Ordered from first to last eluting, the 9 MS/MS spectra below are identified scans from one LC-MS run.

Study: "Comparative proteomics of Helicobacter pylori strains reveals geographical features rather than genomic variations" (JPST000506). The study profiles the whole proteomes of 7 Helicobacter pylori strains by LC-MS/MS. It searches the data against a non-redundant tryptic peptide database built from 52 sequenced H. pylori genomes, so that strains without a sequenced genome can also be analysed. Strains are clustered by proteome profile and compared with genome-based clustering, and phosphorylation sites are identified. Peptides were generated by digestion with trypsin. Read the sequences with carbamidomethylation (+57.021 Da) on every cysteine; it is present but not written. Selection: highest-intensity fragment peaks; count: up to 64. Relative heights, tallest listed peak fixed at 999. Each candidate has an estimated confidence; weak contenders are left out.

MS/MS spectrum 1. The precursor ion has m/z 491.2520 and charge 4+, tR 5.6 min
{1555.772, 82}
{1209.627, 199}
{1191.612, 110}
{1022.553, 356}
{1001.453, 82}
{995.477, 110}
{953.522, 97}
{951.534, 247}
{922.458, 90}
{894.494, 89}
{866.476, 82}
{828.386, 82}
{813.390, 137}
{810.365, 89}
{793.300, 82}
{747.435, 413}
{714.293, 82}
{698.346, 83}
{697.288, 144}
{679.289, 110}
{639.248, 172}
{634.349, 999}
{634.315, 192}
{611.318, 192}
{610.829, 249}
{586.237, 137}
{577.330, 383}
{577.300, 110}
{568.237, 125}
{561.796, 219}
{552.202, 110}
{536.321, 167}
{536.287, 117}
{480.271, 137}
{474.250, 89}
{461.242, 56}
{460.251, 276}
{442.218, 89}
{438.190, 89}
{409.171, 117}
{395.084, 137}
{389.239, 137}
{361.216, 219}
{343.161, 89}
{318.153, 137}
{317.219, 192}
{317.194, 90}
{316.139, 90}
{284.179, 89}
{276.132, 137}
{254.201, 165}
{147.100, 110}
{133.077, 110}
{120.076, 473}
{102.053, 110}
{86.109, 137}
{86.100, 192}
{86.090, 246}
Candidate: EDLNNAGLIAGFIGPYGLK, probability 99%
Calculated monoisotopic mass: 1961.0258 Da; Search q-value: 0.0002; Precursor neutral mass: 1960.979 Da
Peak labels:
{1555.772, 82} ?
{1209.627, 199} ?
{1191.612, 110} ?
{1022.553, 356} y10
{1001.453, 82} ?
{995.477, 110} ?
{953.522, 97} ?
{951.534, 247} y9
{922.458, 90} b9-H2O
{894.494, 89} y8
{866.476, 82} ?
{828.386, 82} ?
{813.390, 137} ?
{810.365, 89} b8-NH3
{793.300, 82} ?
{747.435, 413} y7
{714.293, 82} b7
{698.346, 83} ?
{697.288, 144} b7-NH3
{679.289, 110} ?
{639.248, 172} ?
{634.349, 999} y6
{634.315, 192} ?
{611.318, 192} ?
{610.829, 249} ?
{586.237, 137} b5
{577.330, 383} y5
{577.300, 110} ?
{568.237, 125} b5-H2O
{561.796, 219} ?
{552.202, 110} ?
{536.321, 167} ?
{536.287, 117} ?
{480.271, 137} y4
{474.250, 89} ?
{461.242, 56} ?
{460.251, 276} ?
{442.218, 89} ?
{438.190, 89} ?
{409.171, 117} ?
{395.084, 137} ?
{389.239, 137} ?
{361.216, 219} ?
{343.161, 89} ?
{318.153, 137} ?
{317.219, 192} y3
{317.194, 90} ?
{316.139, 90} ?
{284.179, 89} ?
{276.132, 137} int AGF
{254.201, 165} ?
{147.100, 110} ?
{133.077, 110} ?
{120.076, 473} ?
{102.053, 110} a1
{86.109, 137} ?
{86.100, 192} ?
{86.090, 246} ?

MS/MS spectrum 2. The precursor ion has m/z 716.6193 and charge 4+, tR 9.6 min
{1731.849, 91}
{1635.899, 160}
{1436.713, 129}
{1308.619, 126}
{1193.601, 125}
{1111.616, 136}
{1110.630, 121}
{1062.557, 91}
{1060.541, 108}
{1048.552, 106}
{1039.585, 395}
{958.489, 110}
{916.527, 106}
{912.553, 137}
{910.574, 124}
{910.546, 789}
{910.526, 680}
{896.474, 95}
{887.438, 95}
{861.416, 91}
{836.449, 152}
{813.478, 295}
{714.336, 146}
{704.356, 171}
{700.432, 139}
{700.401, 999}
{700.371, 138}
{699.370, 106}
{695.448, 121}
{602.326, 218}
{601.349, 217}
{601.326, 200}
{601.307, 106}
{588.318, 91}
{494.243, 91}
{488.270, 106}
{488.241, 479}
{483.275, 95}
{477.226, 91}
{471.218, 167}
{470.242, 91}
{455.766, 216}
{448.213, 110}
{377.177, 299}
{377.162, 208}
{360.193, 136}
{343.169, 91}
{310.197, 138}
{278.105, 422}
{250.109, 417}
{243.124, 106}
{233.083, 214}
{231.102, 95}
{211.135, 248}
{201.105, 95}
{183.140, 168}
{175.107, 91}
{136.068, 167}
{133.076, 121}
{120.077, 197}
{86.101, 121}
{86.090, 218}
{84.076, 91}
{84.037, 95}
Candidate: NYVAFKLDELDQFGLAEPIVIQQGR, probability 90%
Calculated monoisotopic mass: 2862.4916 Da; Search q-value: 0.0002; Precursor neutral mass: 2862.448 Da
Peak labels:
{1731.849, 91} ?
{1635.899, 160} ?
{1436.713, 129} b12
{1308.619, 126} b11
{1193.601, 125} b10
{1111.616, 136} ?
{1110.630, 121} y10
{1062.557, 91} y19-NH3++
{1060.541, 108} ?
{1048.552, 106} ?
{1039.585, 395} y9
{958.489, 110} ?
{916.527, 106} ?
{912.553, 137} ?
{910.574, 124} ?
{910.546, 789} y8
{910.526, 680} ?
{896.474, 95} ?
{887.438, 95} ?
{861.416, 91} ?
{836.449, 152} b7
{813.478, 295} y7
{714.336, 146} ?
{704.356, 171} ?
{700.432, 139} ?
{700.401, 999} y6
{700.371, 138} ?
{699.370, 106} ?
{695.448, 121} ?
{602.326, 218} ?
{601.349, 217} y5
{601.326, 200} ?
{601.307, 106} ?
{588.318, 91} b10-H2O++
{494.243, 91} ?
{488.270, 106} ?
{488.241, 479} ?
{483.275, 95} ?
{477.226, 91} ?
{471.218, 167} ?
{470.242, 91} y4-H2O
{455.766, 216} y8++
{448.213, 110} b4
{377.177, 299} b3
{377.162, 208} ?
{360.193, 136} y3
{343.169, 91} y3-NH3
{310.197, 138} ?
{278.105, 422} ?
{250.109, 417} ?
{243.124, 106} ?
{233.083, 214} ?
{231.102, 95} ?
{211.135, 248} ?
{201.105, 95} ?
{183.140, 168} ?
{175.107, 91} ?
{136.068, 167} ?
{133.076, 121} ?
{120.077, 197} immonium F
{86.101, 121} ?
{86.090, 218} ?
{84.076, 91} ?
{84.037, 95} ?

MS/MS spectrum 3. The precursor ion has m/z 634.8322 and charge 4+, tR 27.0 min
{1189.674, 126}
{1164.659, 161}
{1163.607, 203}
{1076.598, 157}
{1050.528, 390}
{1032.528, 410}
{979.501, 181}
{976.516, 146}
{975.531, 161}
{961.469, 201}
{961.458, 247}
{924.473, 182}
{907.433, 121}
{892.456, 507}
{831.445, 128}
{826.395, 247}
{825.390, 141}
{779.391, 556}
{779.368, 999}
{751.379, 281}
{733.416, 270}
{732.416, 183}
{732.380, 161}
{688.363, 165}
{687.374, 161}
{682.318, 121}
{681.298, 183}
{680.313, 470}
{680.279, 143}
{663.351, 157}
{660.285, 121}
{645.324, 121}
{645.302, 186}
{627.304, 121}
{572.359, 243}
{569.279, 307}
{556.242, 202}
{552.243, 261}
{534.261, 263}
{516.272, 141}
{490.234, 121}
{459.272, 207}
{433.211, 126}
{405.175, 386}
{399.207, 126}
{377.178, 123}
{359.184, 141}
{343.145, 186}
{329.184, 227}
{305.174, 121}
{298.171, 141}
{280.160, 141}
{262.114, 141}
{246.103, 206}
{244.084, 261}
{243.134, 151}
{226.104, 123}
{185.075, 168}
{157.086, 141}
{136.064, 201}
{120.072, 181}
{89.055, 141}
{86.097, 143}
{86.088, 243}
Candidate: [-17.0265]-QGVHFQVISALPSLTGSVCLLQAK, probability 90%
Calculated monoisotopic mass: 2535.3519 Da; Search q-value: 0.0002; Precursor neutral mass: 2535.300 Da
Peak labels:
{1189.674, 126} y11
{1164.659, 161} ?
{1163.607, 203} b11
{1076.598, 157} y10
{1050.528, 390} b10
{1032.528, 410} b10-H2O
{979.501, 181} b9
{976.516, 146} ?
{975.531, 161} y9
{961.469, 201} ?
{961.458, 247} ?
{924.473, 182} ?
{907.433, 121} ?
{892.456, 507} b8
{831.445, 128} ?
{826.395, 247} ?
{825.390, 141} ?
{779.391, 556} b7
{779.368, 999} ?
{751.379, 281} ?
{733.416, 270} ?
{732.416, 183} y6
{732.380, 161} ?
{688.363, 165} ?
{687.374, 161} y13++
{682.318, 121} ?
{681.298, 183} ?
{680.313, 470} b6
{680.279, 143} ?
{663.351, 157} ?
{660.285, 121} ?
{645.324, 121} ?
{645.302, 186} ?
{627.304, 121} ?
{572.359, 243} ?
{569.279, 307} ?
{556.242, 202} ?
{552.243, 261} ?
{534.261, 263} ?
{516.272, 141} ?
{490.234, 121} ?
{459.272, 207} ?
{433.211, 126} ?
{405.175, 386} ?
{399.207, 126} ?
{377.178, 123} ?
{359.184, 141} ?
{343.145, 186} ?
{329.184, 227} y3-NH3
{305.174, 121} ?
{298.171, 141} ?
{280.160, 141} ?
{262.114, 141} ?
{246.103, 206} ?
{244.084, 261} ?
{243.134, 151} ?
{226.104, 123} ?
{185.075, 168} ?
{157.086, 141} ?
{136.064, 201} ?
{120.072, 181} ?
{89.055, 141} ?
{86.097, 143} immonium L/I
{86.088, 243} ?

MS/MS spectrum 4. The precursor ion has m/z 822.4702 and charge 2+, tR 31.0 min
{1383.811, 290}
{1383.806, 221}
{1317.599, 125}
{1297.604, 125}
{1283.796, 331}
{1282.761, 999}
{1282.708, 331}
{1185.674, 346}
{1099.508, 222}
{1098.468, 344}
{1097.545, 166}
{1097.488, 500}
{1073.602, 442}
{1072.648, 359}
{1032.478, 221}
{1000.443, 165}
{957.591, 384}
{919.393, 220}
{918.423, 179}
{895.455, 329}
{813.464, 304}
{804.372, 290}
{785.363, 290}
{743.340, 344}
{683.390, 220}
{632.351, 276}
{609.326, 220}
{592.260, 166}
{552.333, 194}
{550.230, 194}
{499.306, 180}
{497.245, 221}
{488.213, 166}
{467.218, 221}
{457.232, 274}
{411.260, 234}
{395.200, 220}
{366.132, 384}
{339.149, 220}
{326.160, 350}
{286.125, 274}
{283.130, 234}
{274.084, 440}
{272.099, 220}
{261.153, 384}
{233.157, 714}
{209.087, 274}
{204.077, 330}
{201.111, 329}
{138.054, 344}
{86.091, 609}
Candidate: IFTPIDIIVDEIKK, probability 90%
Calculated monoisotopic mass: 1642.9546 Da; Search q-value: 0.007; Precursor neutral mass: 1642.926 Da
Peak labels:
{1383.811, 290} y12
{1383.806, 221} ?
{1317.599, 125} ?
{1297.604, 125} ?
{1283.796, 331} ?
{1282.761, 999} y11
{1282.708, 331} ?
{1185.674, 346} ?
{1099.508, 222} ?
{1098.468, 344} ?
{1097.545, 166} ?
{1097.488, 500} ?
{1073.602, 442} ?
{1072.648, 359} ?
{1032.478, 221} ?
{1000.443, 165} ?
{957.591, 384} y8
{919.393, 220} ?
{918.423, 179} ?
{895.455, 329} ?
{813.464, 304} parent-H2O++
{804.372, 290} ?
{785.363, 290} ?
{743.340, 344} ?
{683.390, 220} y12-H2O++
{632.351, 276} y5
{609.326, 220} ?
{592.260, 166} ?
{552.333, 194} ?
{550.230, 194} ?
{499.306, 180} ?
{497.245, 221} ?
{488.213, 166} ?
{467.218, 221} ?
{457.232, 274} ?
{411.260, 234} ?
{395.200, 220} ?
{366.132, 384} ?
{339.149, 220} ?
{326.160, 350} ?
{286.125, 274} ?
{283.130, 234} ?
{274.084, 440} ?
{272.099, 220} ?
{261.153, 384} ?
{233.157, 714} ?
{209.087, 274} ?
{204.077, 330} ?
{201.111, 329} ?
{138.054, 344} ?
{86.091, 609} ?

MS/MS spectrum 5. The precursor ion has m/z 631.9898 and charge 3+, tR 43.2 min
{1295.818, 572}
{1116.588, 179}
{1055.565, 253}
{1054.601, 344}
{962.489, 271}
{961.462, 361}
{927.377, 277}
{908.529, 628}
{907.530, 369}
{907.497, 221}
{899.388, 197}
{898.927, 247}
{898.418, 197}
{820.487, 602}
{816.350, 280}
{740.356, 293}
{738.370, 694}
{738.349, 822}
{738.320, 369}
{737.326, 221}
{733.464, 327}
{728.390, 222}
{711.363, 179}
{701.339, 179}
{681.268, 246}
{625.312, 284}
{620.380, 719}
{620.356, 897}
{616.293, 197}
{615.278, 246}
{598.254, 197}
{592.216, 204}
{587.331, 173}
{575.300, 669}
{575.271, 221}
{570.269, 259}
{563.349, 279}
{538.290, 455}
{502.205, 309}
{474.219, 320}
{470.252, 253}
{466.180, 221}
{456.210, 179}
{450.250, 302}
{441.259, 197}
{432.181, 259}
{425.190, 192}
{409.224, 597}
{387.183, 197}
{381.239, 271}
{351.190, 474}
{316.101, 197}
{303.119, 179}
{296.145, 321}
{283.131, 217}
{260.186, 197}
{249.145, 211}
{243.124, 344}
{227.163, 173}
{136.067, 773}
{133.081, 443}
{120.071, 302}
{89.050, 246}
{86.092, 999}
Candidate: [-17.0265]-QALLESSQFSSLGLVGFK, probability 90%
Calculated monoisotopic mass: 1892.9884 Da; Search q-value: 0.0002; Precursor neutral mass: 1892.948 Da
Peak labels:
{1295.818, 572} ?
{1116.588, 179} ?
{1055.565, 253} ?
{1054.601, 344} y10
{962.489, 271} ?
{961.462, 361} ?
{927.377, 277} ?
{908.529, 628} ?
{907.530, 369} y9
{907.497, 221} ?
{899.388, 197} ?
{898.927, 247} ?
{898.418, 197} ?
{820.487, 602} ?
{816.350, 280} ?
{740.356, 293} ?
{738.370, 694} ?
{738.349, 822} ?
{738.320, 369} ?
{737.326, 221} ?
{733.464, 327} y7
{728.390, 222} ?
{711.363, 179} ?
{701.339, 179} ?
{681.268, 246} ?
{625.312, 284} ?
{620.380, 719} y6
{620.356, 897} ?
{616.293, 197} ?
{615.278, 246} ?
{598.254, 197} ?
{592.216, 204} ?
{587.331, 173} ?
{575.300, 669} ?
{575.271, 221} ?
{570.269, 259} ?
{563.349, 279} ?
{538.290, 455} b5
{502.205, 309} ?
{474.219, 320} ?
{470.252, 253} ?
{466.180, 221} ?
{456.210, 179} ?
{450.250, 302} ?
{441.259, 197} ?
{432.181, 259} ?
{425.190, 192} ?
{409.224, 597} ?
{387.183, 197} ?
{381.239, 271} ?
{351.190, 474} ?
{316.101, 197} ?
{303.119, 179} ?
{296.145, 321} ?
{283.131, 217} ?
{260.186, 197} ?
{249.145, 211} ?
{243.124, 344} ?
{227.163, 173} ?
{136.067, 773} ?
{133.081, 443} ?
{120.071, 302} ?
{89.050, 246} ?
{86.092, 999} ?

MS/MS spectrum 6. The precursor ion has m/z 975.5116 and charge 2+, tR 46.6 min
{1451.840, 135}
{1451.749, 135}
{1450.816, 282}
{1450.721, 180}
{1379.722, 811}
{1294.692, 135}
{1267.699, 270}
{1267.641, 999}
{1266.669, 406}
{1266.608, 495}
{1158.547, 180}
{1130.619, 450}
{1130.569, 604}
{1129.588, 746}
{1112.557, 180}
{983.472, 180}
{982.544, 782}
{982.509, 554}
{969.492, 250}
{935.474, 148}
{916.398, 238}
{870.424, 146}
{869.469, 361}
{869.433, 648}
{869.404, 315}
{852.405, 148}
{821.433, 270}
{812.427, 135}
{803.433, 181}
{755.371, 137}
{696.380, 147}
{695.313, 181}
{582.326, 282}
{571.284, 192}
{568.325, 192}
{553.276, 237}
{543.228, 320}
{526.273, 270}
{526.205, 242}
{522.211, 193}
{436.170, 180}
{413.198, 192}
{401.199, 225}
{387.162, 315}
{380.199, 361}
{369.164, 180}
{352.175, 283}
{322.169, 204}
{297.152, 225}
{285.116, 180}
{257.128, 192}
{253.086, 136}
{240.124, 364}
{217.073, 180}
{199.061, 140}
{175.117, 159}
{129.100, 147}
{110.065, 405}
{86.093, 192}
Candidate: GLSELALHFLGGVLCHAR, probability 90%
Calculated monoisotopic mass: 1949.0305 Da; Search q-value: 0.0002; Precursor neutral mass: 1949.009 Da
Peak labels:
{1451.840, 135} ?
{1451.749, 135} ?
{1450.816, 282} ?
{1450.721, 180} ?
{1379.722, 811} y12
{1294.692, 135} b13
{1267.699, 270} ?
{1267.641, 999} ?
{1266.669, 406} y11
{1266.608, 495} ?
{1158.547, 180} ?
{1130.619, 450} ?
{1130.569, 604} ?
{1129.588, 746} y10
{1112.557, 180} y10-NH3
{983.472, 180} ?
{982.544, 782} ?
{982.509, 554} y9
{969.492, 250} ?
{935.474, 148} ?
{916.398, 238} ?
{870.424, 146} ?
{869.469, 361} ?
{869.433, 648} y8
{869.404, 315} ?
{852.405, 148} y8-NH3
{821.433, 270} b8
{812.427, 135} y7
{803.433, 181} b8-H2O
{755.371, 137} ?
{696.380, 147} ?
{695.313, 181} ?
{582.326, 282} ?
{571.284, 192} ?
{568.325, 192} ?
{553.276, 237} ?
{543.228, 320} ?
{526.273, 270} ?
{526.205, 242} y4-NH3
{522.211, 193} ?
{436.170, 180} ?
{413.198, 192} ?
{401.199, 225} int SELA
{387.162, 315} ?
{380.199, 361} ?
{369.164, 180} ?
{352.175, 283} ?
{322.169, 204} ?
{297.152, 225} ?
{285.116, 180} ?
{257.128, 192} ?
{253.086, 136} ?
{240.124, 364} ?
{217.073, 180} ?
{199.061, 140} ?
{175.117, 159} y1
{129.100, 147} ?
{110.065, 405} ?
{86.093, 192} immonium L/I

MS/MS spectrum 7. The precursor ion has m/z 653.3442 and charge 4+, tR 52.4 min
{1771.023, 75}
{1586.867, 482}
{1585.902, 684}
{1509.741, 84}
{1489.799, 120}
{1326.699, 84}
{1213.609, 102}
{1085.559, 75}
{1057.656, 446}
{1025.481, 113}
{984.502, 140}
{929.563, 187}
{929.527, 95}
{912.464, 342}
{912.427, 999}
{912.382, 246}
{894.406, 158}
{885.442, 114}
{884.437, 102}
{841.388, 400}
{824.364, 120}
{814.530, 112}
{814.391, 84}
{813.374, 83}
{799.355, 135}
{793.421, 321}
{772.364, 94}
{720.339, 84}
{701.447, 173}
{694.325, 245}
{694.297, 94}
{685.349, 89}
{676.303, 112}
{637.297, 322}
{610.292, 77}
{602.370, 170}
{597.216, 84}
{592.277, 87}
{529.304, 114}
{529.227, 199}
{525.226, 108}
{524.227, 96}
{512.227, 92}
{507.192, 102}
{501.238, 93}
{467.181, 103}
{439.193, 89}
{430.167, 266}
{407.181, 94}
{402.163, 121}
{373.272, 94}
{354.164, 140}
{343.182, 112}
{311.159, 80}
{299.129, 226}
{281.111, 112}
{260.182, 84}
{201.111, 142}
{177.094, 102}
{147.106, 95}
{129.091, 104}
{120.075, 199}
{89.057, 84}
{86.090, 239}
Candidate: TGGNHGIGFAIPSNMVKDIVTQLIK, probability 90%
Calculated monoisotopic mass: 2609.3999 Da; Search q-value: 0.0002; Precursor neutral mass: 2609.348 Da
Peak labels:
{1771.023, 75} ?
{1586.867, 482} ?
{1585.902, 684} y14
{1509.741, 84} ?
{1489.799, 120} ?
{1326.699, 84} ?
{1213.609, 102} ?
{1085.559, 75} ?
{1057.656, 446} y9
{1025.481, 113} ?
{984.502, 140} ?
{929.563, 187} y8
{929.527, 95} ?
{912.464, 342} ?
{912.427, 999} b10
{912.382, 246} ?
{894.406, 158} b10-H2O
{885.442, 114} a10 M+1
{884.437, 102} a10
{841.388, 400} b9
{824.364, 120} b9-NH3
{814.530, 112} y7
{814.391, 84} ?
{813.374, 83} ?
{799.355, 135} ?
{793.421, 321} ?
{772.364, 94} ?
{720.339, 84} ?
{701.447, 173} y6
{694.325, 245} b8
{694.297, 94} ?
{685.349, 89} ?
{676.303, 112} b8-H2O
{637.297, 322} b7
{610.292, 77} ?
{602.370, 170} ?
{597.216, 84} ?
{592.277, 87} ?
{529.304, 114} y14+++
{529.227, 199} ?
{525.226, 108} ?
{524.227, 96} b6
{512.227, 92} ?
{507.192, 102} b6-NH3
{501.238, 93} ?
{467.181, 103} ?
{439.193, 89} ?
{430.167, 266} ?
{407.181, 94} ?
{402.163, 121} ?
{373.272, 94} ?
{354.164, 140} ?
{343.182, 112} ?
{311.159, 80} ?
{299.129, 226} ?
{281.111, 112} ?
{260.182, 84} ?
{201.111, 142} ?
{177.094, 102} ?
{147.106, 95} ?
{129.091, 104} ?
{120.075, 199} ?
{89.057, 84} ?
{86.090, 239} ?

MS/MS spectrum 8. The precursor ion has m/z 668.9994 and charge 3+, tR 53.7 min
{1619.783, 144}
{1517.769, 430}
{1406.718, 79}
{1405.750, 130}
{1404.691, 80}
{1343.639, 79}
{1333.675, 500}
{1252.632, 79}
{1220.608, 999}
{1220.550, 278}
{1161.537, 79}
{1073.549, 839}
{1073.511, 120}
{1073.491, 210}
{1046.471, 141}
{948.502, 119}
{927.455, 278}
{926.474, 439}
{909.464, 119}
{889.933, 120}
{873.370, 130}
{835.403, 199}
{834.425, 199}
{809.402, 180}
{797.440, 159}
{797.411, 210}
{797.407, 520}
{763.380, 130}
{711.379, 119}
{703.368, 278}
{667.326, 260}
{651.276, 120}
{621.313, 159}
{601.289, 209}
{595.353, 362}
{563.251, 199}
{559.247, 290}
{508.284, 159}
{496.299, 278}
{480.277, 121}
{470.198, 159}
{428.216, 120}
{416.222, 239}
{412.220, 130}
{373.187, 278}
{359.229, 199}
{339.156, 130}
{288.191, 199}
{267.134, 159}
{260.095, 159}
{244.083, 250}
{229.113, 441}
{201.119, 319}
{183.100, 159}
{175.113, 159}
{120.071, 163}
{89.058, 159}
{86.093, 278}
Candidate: LDAGMLAIFFESDVHALR, probability 90%
Calculated monoisotopic mass: 2004.0139 Da; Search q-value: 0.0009; Precursor neutral mass: 2003.976 Da
Peak labels:
{1619.783, 144} ?
{1517.769, 430} ?
{1406.718, 79} ?
{1405.750, 130} ?
{1404.691, 80} ?
{1343.639, 79} ?
{1333.675, 500} y11
{1252.632, 79} ?
{1220.608, 999} y10
{1220.550, 278} ?
{1161.537, 79} ?
{1073.549, 839} y9
{1073.511, 120} ?
{1073.491, 210} ?
{1046.471, 141} ?
{948.502, 119} ?
{927.455, 278} ?
{926.474, 439} y8
{909.464, 119} ?
{889.933, 120} ?
{873.370, 130} ?
{835.403, 199} ?
{834.425, 199} ?
{809.402, 180} ?
{797.440, 159} y7
{797.411, 210} ?
{797.407, 520} ?
{763.380, 130} ?
{711.379, 119} ?
{703.368, 278} ?
{667.326, 260} ?
{651.276, 120} ?
{621.313, 159} ?
{601.289, 209} ?
{595.353, 362} ?
{563.251, 199} ?
{559.247, 290} ?
{508.284, 159} ?
{496.299, 278} y4
{480.277, 121} ?
{470.198, 159} b5-H2O
{428.216, 120} ?
{416.222, 239} ?
{412.220, 130} ?
{373.187, 278} ?
{359.229, 199} ?
{339.156, 130} ?
{288.191, 199} ?
{267.134, 159} ?
{260.095, 159} ?
{244.083, 250} ?
{229.113, 441} ?
{201.119, 319} ?
{183.100, 159} ?
{175.113, 159} ?
{120.071, 163} ?
{89.058, 159} ?
{86.093, 278} ?

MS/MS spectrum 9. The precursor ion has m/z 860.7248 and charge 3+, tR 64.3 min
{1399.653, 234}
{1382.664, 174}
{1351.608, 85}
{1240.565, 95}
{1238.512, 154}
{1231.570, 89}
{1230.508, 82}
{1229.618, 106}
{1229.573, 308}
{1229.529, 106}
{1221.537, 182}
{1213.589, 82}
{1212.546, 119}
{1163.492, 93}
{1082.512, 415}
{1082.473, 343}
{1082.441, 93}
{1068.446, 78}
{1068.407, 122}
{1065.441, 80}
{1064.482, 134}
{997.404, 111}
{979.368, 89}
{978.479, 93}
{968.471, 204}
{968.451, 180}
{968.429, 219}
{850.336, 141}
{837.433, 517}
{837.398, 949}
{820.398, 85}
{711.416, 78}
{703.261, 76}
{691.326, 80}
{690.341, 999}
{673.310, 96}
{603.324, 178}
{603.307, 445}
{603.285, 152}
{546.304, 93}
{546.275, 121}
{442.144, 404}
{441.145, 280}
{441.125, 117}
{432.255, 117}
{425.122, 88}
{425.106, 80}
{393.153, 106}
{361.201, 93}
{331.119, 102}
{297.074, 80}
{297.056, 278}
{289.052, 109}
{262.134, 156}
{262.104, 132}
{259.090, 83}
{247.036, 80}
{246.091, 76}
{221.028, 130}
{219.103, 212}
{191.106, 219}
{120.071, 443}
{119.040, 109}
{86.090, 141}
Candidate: AFFDSNSNNALGLFNMFSGNAVSR, probability 90%
Calculated monoisotopic mass: 2579.1863 Da; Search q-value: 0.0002; Precursor neutral mass: 2579.153 Da
Peak labels:
{1399.653, 234} y13
{1382.664, 174} y13-NH3
{1351.608, 85} b13
{1240.565, 95} ?
{1238.512, 154} ?
{1231.570, 89} ?
{1230.508, 82} ?
{1229.618, 106} ?
{1229.573, 308} y11
{1229.529, 106} ?
{1221.537, 182} b12-NH3
{1213.589, 82} ?
{1212.546, 119} y11-NH3
{1163.492, 93} b11-H2O
{1082.512, 415} y10
{1082.473, 343} ?
{1082.441, 93} ?
{1068.446, 78} b10
{1068.407, 122} ?
{1065.441, 80} ?
{1064.482, 134} y10-H2O
{997.404, 111} b9
{979.368, 89} ?
{978.479, 93} ?
{968.471, 204} y9
{968.451, 180} ?
{968.429, 219} ?
{850.336, 141} ?
{837.433, 517} y8
{837.398, 949} ?
{820.398, 85} y8-NH3
{711.416, 78} ?
{703.261, 76} ?
{691.326, 80} y13-H2O++
{690.341, 999} y7
{673.310, 96} ?
{603.324, 178} y6
{603.307, 445} ?
{603.285, 152} ?
{546.304, 93} y5
{546.275, 121} ?
{442.144, 404} ?
{441.145, 280} ?
{441.125, 117} ?
{432.255, 117} y4
{425.122, 88} ?
{425.106, 80} ?
{393.153, 106} ?
{361.201, 93} ?
{331.119, 102} ?
{297.074, 80} ?
{297.056, 278} ?
{289.052, 109} ?
{262.134, 156} ?
{262.104, 132} ?
{259.090, 83} ?
{247.036, 80} ?
{246.091, 76} ?
{221.028, 130} ?
{219.103, 212} ?
{191.106, 219} ?
{120.071, 443} ?
{119.040, 109} ?
{86.090, 141} ?